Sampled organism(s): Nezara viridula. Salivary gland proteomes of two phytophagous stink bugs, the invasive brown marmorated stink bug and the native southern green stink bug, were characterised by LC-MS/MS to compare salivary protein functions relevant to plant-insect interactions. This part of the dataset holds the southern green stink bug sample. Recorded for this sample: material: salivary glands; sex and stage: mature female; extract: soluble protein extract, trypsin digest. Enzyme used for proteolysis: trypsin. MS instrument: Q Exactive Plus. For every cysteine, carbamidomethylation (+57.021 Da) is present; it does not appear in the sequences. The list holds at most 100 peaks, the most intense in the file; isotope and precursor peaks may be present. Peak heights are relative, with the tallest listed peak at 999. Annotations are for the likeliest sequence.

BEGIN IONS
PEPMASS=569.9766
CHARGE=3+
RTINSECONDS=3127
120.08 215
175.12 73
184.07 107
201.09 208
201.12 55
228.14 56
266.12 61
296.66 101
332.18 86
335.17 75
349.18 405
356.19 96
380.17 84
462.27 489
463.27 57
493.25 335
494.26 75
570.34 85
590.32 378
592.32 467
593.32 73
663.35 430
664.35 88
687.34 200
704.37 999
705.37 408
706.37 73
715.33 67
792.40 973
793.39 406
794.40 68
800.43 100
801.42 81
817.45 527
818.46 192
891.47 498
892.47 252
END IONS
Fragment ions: 175.12 [y1]; 349.18 [y3]; 462.27 [y4]; 590.32 [y5]; 704.37 [y6]; 817.45 [y7]; 266.12 [b2]; 380.17 [b3]; 493.25 [b4]; 592.32 [b5]; 296.66 [b5^2+]; 663.35 [b6]; 332.18 [b6^2+]; 792.40 [b7]; 891.47 [b8]; 687.34 [y6-NH3]; 800.43 [y7-NH3]; 201.09 [internal-AE]; 201.12 [internal-LS]; 228.14 [internal-NL]; 356.19 [internal-QNL]; 463.27 [y4 isotope]; 494.26 [b4 isotope]; 593.32 [b5 isotope]; 664.35 [b6 isotope]; 705.37 [y6 isotope]; 706.37 [y6 2nd isotope]; 818.46 [y7 isotope]; 892.47 [b8 isotope]
Possible peptides: {"HQNLVAEVLNQLSSR": "99%"}
Molecular formula: C72H122N24O24
Calculated monoisotopic mass: 1706.9064 Da
Explained intensity: 88%
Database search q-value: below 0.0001
From protein: Cullin-1 (NEZAVI_LOCUS10585, A0A9P0MT43)
Position in protein: 718-732
Organism: Nezara viridula
Observed mass: 1706.908 Da
Residues the ladder does not order: H1-Q2